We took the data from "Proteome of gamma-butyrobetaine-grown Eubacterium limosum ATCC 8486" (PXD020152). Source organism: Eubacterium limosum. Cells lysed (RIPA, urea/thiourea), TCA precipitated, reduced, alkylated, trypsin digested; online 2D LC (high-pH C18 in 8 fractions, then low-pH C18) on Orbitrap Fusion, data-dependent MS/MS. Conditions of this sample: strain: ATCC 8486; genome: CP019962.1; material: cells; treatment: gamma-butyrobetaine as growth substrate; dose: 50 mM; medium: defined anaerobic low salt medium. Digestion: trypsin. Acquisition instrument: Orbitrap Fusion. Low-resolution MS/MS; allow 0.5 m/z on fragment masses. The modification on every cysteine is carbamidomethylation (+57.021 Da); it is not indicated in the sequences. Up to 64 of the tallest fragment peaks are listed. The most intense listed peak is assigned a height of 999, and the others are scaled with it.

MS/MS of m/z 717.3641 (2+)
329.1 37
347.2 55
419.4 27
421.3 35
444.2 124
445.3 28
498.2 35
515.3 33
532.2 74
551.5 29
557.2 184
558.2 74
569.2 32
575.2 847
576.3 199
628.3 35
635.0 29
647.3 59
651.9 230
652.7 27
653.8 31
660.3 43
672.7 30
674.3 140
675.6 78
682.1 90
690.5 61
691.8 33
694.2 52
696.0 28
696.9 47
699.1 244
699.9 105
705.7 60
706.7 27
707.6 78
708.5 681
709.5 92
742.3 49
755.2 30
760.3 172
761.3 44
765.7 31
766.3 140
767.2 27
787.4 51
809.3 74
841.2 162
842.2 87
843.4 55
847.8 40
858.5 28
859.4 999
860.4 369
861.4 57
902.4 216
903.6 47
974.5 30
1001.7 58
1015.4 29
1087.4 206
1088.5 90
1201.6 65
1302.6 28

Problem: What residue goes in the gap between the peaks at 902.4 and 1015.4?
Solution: A gap of 113.0 fits leucine or isoleucine (L/I), residue mass 113.1.

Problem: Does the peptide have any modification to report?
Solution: No reportable modification.

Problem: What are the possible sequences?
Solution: TMADIDLVDINTI 0.99

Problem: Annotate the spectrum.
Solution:
- b(8)+, 859.4
- y(5)+, 575.2
- parent-H2O++, 708.5
- b(8)+ isotope, 860.4
- y(8)+, 902.4
- b(10)+, 1087.4
- y(5)+ isotope, 576.3
- y(5)-H2O+, 557.2
- b(7)+, 760.3
- b(8)-H2O+, 841.2
- y(6)+, 674.3
- b(10)+ isotope, 1088.5
- b(8)-H2O+ isotope, 842.2
- b(5)+, 532.2
- b(6)+, 647.3
- y(3)+, 347.2
- y(7)+, 787.4
- b(7)-H2O+, 742.3
- y(8)+ isotope, 903.6
- b(7)+ isotope, 761.3
- y(3)-H2O+, 329.1
- b(9)+, 974.5
- y(9)+, 1015.4
- b(12)+, 1302.6

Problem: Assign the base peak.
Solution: Assignment for m/z 859.4: b(8)+, i.e. the first 8 residues (TMADIDLV), charge 1+.

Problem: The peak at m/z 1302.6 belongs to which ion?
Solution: That peak, m/z 1302.6, is b(12)+: the first 12 residues (TMADIDLVDINT), charge 1+.

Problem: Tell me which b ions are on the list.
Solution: b5, b6, b7, b8, b9, b10 and b12.